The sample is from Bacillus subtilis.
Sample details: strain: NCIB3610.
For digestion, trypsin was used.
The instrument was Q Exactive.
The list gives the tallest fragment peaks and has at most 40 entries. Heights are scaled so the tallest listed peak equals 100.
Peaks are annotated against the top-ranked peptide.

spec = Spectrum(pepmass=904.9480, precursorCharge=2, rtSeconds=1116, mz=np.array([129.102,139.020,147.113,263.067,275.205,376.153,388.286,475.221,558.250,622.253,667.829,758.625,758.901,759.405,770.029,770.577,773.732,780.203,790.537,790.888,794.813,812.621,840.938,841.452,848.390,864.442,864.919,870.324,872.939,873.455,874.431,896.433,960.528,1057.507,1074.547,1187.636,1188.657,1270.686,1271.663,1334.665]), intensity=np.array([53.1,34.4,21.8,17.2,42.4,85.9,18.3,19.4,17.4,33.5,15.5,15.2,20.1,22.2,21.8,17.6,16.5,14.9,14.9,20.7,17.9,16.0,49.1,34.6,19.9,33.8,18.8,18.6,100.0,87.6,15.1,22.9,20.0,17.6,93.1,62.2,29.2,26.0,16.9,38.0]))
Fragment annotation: 129.10 y1-18 | 147.11 y1 | 263.07 DM(+15.99) internal | 275.21 y2 | 376.15 b3 | 388.29 y3 | 475.22 b4 | 622.25 b5 | 667.83 y11^2 | 790.89 y13^2 | 848.39 y14^2 | 872.94 prec-64^2 | 896.43 prec-17^2 | 960.53 y8 | 1057.51 y9-17 | 1074.55 y9 | 1187.64 y10 | 1334.67 y11
Best candidate: IDM(+15.99)VM(+15.99)INNNNTELKK
How sure: high, 99%
Other possibilities: none close
Mods: oxidation on M3 and oxidation on M5 | Calculated mass: 1807.8808 Da | Error: +0.3 ppm | Bonds covered: 10 of 14 | Source protein: Oligopeptide-binding protein OppA (oppA, P24141) | Position in protein: 248-262 | Species: Bacillus subtilis | Residues whose order the peaks leave open: N8-E12